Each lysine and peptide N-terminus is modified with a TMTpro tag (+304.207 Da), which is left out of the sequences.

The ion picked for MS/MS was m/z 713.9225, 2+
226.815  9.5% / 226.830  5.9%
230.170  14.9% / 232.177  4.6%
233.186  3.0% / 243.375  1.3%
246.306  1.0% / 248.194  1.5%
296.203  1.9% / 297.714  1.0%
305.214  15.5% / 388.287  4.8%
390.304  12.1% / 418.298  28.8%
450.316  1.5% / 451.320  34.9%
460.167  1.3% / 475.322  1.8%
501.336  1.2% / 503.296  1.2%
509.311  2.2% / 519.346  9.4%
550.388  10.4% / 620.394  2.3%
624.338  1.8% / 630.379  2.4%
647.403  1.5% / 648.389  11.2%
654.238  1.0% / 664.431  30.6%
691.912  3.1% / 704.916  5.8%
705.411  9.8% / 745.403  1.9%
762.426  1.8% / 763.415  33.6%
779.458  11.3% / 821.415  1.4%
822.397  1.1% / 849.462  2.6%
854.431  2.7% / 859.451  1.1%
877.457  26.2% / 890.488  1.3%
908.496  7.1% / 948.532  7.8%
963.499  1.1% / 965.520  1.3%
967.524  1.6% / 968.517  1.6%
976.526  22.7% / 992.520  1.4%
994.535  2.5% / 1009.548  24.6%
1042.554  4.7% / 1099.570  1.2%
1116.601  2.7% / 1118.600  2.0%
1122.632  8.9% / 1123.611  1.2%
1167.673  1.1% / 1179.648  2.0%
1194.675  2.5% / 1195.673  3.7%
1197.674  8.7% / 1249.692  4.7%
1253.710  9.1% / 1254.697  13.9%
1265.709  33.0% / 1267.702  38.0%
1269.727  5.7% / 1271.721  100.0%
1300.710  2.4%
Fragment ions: 451.320 = y1 +K; 550.388 = y2 +V; 664.431 = y3 +N; 779.458 = y4 +D; 908.496 = y5 +E; 1009.548 = y6 +T; 418.298 = b1 +L; 519.346 = b2 +T; 648.389 = b3 +E; 763.415 = b4 +D; 877.457 = b5 +N; 976.526 = b6 +V; 647.403 = y3-NH3; 762.426 = y4-NH3; 890.488 = y5-H2O; 992.520 = y6-NH3; 501.336 = b2-H2O; 630.379 = b3-H2O; 745.403 = b4-H2O; 859.451 = b5-H2O; 390.304 = a1; 620.394 = a3; 849.462 = a5; 948.532 = a6; 704.916 = parent-H2O++; 705.411 = parent-NH3++; 460.167 = int. TEDN; 305.214 = cleaved tag
Hits:
  LTEDNVK - 99%
Precursor mass error: -1.4 ppm; Explained intensity: 50%; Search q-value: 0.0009; Observed mass: 1425.830 Da; Order not shown by the fragments: none

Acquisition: For digestion, trypsin was used. These spectra were measured on Orbitrap Fusion Lumos.